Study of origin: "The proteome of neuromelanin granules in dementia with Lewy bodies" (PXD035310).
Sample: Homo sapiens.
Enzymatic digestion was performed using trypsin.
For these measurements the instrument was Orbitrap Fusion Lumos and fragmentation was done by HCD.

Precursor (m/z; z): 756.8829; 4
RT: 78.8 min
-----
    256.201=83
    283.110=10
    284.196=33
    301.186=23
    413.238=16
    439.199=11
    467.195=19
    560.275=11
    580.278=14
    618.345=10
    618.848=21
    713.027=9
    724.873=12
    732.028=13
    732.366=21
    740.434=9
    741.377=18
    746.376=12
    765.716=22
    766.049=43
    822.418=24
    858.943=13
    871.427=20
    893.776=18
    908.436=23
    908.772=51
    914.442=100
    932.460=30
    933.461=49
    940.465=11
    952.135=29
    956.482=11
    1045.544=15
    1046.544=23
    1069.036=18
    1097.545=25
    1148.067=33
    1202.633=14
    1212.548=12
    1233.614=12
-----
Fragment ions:
858.943,y15 2+
1069.036,y19 2+
713.027,y19 3+
1097.545,y20 2+
732.028,y20 3+
1148.067,y21 2+
765.716,y21 3+
822.418,y23 3+
871.427,y24 3+
914.442,y25 3+
952.135,y26 3+
284.196,b2
413.238,b3
560.275,b4
256.201,a2
732.366,y20 3+ isotope
766.049,y21 3+ isotope
First choice: [Carbamidomethyl]-ILEM[Oxidation]GITGPEGHALSRPEELEAEAVFR (outside chance, 35%)
Precursor neutral mass: 3023.502 Da